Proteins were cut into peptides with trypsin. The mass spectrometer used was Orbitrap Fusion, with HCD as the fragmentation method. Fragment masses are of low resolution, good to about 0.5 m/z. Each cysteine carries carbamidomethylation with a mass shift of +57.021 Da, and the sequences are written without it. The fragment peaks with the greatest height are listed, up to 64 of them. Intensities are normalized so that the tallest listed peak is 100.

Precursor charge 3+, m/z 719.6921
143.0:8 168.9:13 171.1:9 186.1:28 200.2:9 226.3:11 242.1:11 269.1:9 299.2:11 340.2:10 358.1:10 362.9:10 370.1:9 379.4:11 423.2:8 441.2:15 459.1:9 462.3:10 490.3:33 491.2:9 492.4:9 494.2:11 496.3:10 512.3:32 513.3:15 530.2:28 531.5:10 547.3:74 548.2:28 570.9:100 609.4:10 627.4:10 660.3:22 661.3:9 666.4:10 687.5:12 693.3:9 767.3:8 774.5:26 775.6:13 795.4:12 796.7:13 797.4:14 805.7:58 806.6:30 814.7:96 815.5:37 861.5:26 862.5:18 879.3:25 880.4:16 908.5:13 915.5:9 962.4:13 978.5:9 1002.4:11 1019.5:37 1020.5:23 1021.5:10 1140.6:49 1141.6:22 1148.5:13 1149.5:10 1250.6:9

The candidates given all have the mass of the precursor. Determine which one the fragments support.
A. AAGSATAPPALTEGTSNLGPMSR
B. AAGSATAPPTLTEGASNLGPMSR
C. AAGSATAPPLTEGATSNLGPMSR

A fits best.

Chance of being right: 0.99
Assignments: 143.0: b2, 200.2: b3, 269.1: b4-H2O, 340.2: b5-H2O, 358.1: b5, 441.2: b6-H2O, 459.1: b6, 490.3: y4, 491.2: y4 13C, 496.3: b12-H2O 2+, 512.3: b7-H2O, 513.3: b7-H2O 13C, 530.2: b7 or y5-NH3, 547.3: y5, 548.2: y5 13C, 609.4: b8-H2O, 627.4: b8, 660.3: y6, 661.3: y6 13C, 774.5: y7, 775.6: y7 13C, 795.4: b10, 805.7: b18 2+ or y16-H2O 2+, 814.7: y16 2+, 861.5: y8, 908.5: b11, 962.4: y9, 1019.5: y10, 1020.5: y10 13C, 1148.5: y11, 1149.5: y11 13C